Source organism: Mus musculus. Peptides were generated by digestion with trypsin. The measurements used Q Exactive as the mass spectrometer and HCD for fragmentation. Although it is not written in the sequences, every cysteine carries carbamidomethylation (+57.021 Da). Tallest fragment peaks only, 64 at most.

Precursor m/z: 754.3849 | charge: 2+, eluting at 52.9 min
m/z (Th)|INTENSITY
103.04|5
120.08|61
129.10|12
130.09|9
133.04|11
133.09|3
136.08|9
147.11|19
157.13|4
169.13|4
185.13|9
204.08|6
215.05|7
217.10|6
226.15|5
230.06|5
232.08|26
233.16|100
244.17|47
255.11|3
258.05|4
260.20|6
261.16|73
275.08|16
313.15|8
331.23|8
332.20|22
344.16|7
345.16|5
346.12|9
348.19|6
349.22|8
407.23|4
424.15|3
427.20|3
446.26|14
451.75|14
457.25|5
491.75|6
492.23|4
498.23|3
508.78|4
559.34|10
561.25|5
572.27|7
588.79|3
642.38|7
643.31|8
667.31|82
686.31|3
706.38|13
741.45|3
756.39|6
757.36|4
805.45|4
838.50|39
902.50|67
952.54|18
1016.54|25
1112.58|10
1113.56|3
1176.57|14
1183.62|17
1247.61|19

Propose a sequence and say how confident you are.
FLACNPVM[+15.9949]IDAIK
Certainty: firm, 99%

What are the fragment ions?
120.08 imm. F, 129.10 y1-H2O, 130.09 y1-NH3, 133.04 imm. C(cam), 147.11 y1, 157.13 LA-CO internal, 185.13 LA internal, 204.08 AC-CO internal, 232.08 AC internal, 233.16 a2, 260.20 y2, 261.16 b2, 275.08 CN internal, 331.23 y3, 332.20 b3, 344.16 PVM[+15.9949] internal, 345.16 LAC internal, 346.12 ACN internal, 446.26 y4, 451.75 y8^2, 457.25 PVM[+15.9949]I internal, 492.23 b4, 508.78 y9^2, 559.34 y5, 572.27 PVM[+15.9949]ID internal, 588.79 y10^2, 642.38 y6-CH4SO, 643.31 PVM[+15.9949]IDA internal, 706.38 y6, 741.45 y7-CH4SO, 805.45 y7, 838.50 y8-CH4SO, 902.50 y8, 952.54 y9-CH4SO, 1016.54 y9, 1112.58 y10-CH4SO, 1176.57 y10, 1183.62 y11-CH4SO, 1247.61 y11

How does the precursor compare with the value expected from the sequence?
Against the calculated m/z of 754.3860, the error is -1.5 ppm.